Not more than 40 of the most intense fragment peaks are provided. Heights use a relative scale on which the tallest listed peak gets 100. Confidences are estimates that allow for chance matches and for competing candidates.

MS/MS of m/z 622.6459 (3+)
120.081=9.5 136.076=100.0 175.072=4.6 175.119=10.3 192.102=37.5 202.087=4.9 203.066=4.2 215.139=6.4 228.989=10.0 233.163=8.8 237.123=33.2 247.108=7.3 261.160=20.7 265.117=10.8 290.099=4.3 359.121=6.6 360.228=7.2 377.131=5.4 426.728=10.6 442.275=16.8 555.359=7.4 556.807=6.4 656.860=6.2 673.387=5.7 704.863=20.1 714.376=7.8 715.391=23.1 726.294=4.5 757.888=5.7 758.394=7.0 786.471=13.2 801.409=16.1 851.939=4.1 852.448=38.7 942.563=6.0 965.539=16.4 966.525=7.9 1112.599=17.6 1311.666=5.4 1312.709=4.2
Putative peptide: YTSSDSIFLHC(+57.02)LPAVR
How sure: very strong
Other candidates: -
Modifications: carbamidomethylation on C11
Theoretical neutral mass: 1864.9142 Da
Mass error: +0.9 ppm
Cleavages seen: 12 of 15
Stretches of unproven order: S6-I7, P13-V15
Annotation: 120.081 F immonium, 136.076 Y immonium, 175.072 internal SS, 175.119 y1+, 203.066 internal SD, 233.163 internal IF-CO, 237.123 a2+, 247.108 b2-H2O+, 261.160 internal IF, 265.117 b2+, 290.099 internal SSD, 377.131 internal SSDS, 426.728 y7++, 442.275 y4+, 555.359 y5+, 556.807 y9++, 656.860 y11++, 714.376 y12++, 715.391 y6+, 757.888 y13++, 758.394 y13++ M+1, 801.409 y14++, 851.939 y15++, 852.448 y7+, 965.539 y8+, 1112.599 y9+, 1312.709 y11+

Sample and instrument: Experimental condition: organism: Metallosphaera javensis and Candidatus Micrarchaeota ARM-1; material: whole cells; treatment: co-culture with symbiont ARM-1. enzyme=trypsin. The peptide ions were fragmented by HCD; the mass spectrometer was Orbitrap Exploris 480.